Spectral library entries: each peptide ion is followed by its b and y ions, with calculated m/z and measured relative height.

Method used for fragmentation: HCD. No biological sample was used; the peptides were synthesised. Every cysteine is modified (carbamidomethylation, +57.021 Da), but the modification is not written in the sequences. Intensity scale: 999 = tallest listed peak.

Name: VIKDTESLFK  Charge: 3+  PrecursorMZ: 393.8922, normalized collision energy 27
147.11	330	y1
204.14	40	y3(2+)
213.16	120	b2
228.64	10	b4(2+)
247.65	40	y4(2+)
279.17	10	b5(2+)
294.18	589	y2
343.69	20	b6(2+)
407.27	150	y3
456.28	30	b4
484.26	999	y8(2+)
494.30	629	y4
540.80	490	y9(2+)
557.33	70	b5
623.34	110	y5
686.37	40	b6
724.39	200	y6
773.40	30	b7
839.41	949	y7
967.51	130	y8

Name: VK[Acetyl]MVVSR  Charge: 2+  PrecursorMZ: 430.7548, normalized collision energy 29
175.12	50	y1
262.15	50	y2
270.18	290	b2
361.22	110	y3
381.22	140	y6(2+)
401.22	60	b3
460.29	260	y4
500.29	20	b4
591.33	999	y5
761.43	250	y6

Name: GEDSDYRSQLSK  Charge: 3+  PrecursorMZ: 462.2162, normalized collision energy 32
147.11	160	y1
187.07	300	b2
234.14	280	y2
302.10	40	b3
347.23	60	y3
359.71	30	y6(2+)
441.25	619	y7(2+)
498.76	110	y8(2+)
542.28	350	y9(2+)
562.32	40	y5
599.79	999	y10(2+)
664.31	20	y11(2+)
718.42	20	y6
881.48	20	y7
996.51	30	y8

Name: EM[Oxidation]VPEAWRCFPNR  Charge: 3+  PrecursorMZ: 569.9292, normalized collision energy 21
277.09	50	b2
376.15	30	b3
386.21	10	y3
425.21	20	y6(2+)
518.25	30	y7(2+)
553.77	40	y8(2+)
618.29	50	y9(2+)
666.82	999	y10(2+)
716.35	170	y11(2+)